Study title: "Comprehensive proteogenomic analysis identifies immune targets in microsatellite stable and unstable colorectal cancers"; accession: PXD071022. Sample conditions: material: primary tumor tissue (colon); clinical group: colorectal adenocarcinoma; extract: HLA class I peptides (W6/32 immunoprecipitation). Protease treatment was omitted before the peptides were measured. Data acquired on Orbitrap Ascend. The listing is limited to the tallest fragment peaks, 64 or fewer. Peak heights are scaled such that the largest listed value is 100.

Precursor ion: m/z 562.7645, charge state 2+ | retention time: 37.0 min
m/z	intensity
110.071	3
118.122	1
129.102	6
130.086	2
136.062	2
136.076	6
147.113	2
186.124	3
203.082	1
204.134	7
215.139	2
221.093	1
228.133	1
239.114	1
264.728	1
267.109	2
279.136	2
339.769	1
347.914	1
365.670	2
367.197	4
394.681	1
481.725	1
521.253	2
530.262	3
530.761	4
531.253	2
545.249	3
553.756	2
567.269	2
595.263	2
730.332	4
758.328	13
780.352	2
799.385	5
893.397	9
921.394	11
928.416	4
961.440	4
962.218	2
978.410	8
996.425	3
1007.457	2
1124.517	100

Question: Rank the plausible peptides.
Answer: GMRSYYYGK - 0.99

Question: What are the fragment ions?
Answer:
* 129.10 = y1-H2O
* 130.09 = y1-NH3
* 136.08 = immonium Y
* 147.11 = y1
* 186.12 = y2-H2O
* 204.13 = y2
* 367.20 = y3
* 530.26 = y4
* 553.76 = precursor-H2O++
* 567.27 = a5
* 595.26 = b5
* 730.33 = a6
* 758.33 = b6
* 780.35 = y6
* 893.40 = a7
* 921.39 = b7
* 978.41 = b8
* 1124.52 = precursor

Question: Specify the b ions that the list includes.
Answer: b5, b6, b7 and b8.